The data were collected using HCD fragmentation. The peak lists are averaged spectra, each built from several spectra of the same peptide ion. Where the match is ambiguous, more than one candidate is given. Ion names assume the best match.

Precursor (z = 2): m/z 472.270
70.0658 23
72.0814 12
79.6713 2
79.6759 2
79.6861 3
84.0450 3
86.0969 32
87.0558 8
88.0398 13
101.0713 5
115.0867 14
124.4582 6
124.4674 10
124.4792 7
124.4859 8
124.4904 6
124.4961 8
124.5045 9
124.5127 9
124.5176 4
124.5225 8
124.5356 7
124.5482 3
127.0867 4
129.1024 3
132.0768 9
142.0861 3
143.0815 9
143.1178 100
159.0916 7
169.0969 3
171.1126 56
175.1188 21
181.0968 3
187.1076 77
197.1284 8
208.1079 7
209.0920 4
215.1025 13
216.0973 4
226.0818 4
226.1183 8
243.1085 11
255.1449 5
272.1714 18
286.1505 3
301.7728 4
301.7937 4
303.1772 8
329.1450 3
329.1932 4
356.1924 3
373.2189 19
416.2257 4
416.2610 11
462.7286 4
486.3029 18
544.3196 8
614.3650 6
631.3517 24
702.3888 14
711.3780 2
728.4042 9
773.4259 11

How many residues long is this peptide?
9 residues in total.

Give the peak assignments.
imm(Q-NH3): 84.0450
imm(L/I): 86.0969
imm(Q): 101.0713
a2: 143.1178
b2: 171.1126
y1: 175.1188
y2-NH3: 286.1505
y2: 303.1772
y3: 416.2610
y4: 544.3196
y5: 631.3517
y6: 702.3888
y7: 773.4259

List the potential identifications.
GLAASQLQR (99%)

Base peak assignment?
m/z 143.1178, ion a2, the first 2 residues (GL), charge 1+, minus CO.

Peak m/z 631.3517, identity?
That's y5 at m/z 631.3517, in other words the last 5 residues (SQLQR), charge 1+.

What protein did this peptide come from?
Probable protease SohB (sohB, P0AG14), residues 152 to 160.

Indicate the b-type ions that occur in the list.
b2.